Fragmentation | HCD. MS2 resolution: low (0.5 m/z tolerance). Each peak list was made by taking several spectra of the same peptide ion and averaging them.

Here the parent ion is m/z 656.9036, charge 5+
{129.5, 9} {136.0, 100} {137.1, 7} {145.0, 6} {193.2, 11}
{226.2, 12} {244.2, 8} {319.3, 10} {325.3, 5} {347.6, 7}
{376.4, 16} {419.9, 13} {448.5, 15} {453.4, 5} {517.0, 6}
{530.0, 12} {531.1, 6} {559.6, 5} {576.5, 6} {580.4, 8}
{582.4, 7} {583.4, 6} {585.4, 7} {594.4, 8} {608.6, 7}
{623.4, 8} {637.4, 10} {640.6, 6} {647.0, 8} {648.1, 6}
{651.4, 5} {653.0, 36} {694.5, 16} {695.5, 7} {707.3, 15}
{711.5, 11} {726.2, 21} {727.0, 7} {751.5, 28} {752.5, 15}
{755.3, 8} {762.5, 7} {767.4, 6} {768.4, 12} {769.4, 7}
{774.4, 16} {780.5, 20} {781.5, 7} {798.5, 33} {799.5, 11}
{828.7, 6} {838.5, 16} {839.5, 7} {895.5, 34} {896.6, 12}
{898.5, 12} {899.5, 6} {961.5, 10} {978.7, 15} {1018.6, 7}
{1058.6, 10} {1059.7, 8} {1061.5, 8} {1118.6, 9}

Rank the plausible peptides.
1) KPQVEESYGSGYGSRPQGGEEYGSGGGGYGRK	very strong, 99%

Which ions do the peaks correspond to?
136.0 is imm(Y); 226.2 is b2+; 319.3 is y6++; 376.4 is y8++; 419.9 is y9++; 448.5 is y10++; 453.4 is b4+; 530.0 is y11++; 580.4 is y5+; 582.4 is b5+; 594.4 is y12++; 637.4 is y6+; 653.0 is y20+++; 694.5 is y7+; 695.5 is y7+ M+1; 707.3 is y21+++; 711.5 is b6+; 726.2 is y22+++; 751.5 is y8+; 752.5 is y8+ M+1; 774.4 is y24+++; 798.5 is b7+; 799.5 is b7+ M+1; 838.5 is y9+; 839.5 is y9+ M+1; 895.5 is y10+; 896.6 is y10+ M+1; 961.5 is b8+; 978.7 is y20++; 1018.6 is b9+; 1058.6 is y11+; 1059.7 is y11+ M+1

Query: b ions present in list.
b2, b4, b5, b6, b7, b8 and b9.

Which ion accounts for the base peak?
The peak at m/z 136.0 is the ion imm(Y), which here means the immonium ion of tyrosine.

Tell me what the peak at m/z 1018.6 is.
m/z 1018.6 is b9+: the first 9 residues (KPQVEESYG), charge 1+.

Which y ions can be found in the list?
y5, y6, y7, y8, y9, y10, y11, y12, y20, y21, y22 and y24.